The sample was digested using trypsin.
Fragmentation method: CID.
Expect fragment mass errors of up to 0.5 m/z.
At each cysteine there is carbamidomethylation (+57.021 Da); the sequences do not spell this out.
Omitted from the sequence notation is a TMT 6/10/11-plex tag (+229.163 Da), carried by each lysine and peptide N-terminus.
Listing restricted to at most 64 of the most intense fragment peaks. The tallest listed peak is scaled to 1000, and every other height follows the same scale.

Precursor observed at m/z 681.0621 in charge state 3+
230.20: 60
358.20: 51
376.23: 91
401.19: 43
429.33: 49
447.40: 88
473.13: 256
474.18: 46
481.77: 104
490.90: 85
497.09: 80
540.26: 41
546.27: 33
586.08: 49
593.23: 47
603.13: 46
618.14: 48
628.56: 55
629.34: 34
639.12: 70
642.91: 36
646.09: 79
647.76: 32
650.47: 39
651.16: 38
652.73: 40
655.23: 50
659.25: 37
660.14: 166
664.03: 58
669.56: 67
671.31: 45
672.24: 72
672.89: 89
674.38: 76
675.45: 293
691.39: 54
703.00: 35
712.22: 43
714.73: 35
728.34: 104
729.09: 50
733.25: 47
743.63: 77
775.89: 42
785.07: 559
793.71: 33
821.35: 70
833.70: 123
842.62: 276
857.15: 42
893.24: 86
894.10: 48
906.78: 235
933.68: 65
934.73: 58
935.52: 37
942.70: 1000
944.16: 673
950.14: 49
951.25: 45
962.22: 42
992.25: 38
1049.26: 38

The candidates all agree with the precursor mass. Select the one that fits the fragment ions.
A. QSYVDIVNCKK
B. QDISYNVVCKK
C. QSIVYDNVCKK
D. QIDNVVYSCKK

Choose B, QDISYNVVCKK.

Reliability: 99%
Ion assignments: y1 (376.23); y3++ (447.40); b2 (473.13); b2 13C (474.18); y5++ (546.27); b3 (586.08); y8++ (728.34); y2 (733.25); y9++ (785.07); y10++ (842.62); y3 (893.24); y3 13C (894.10); b7 (1049.26)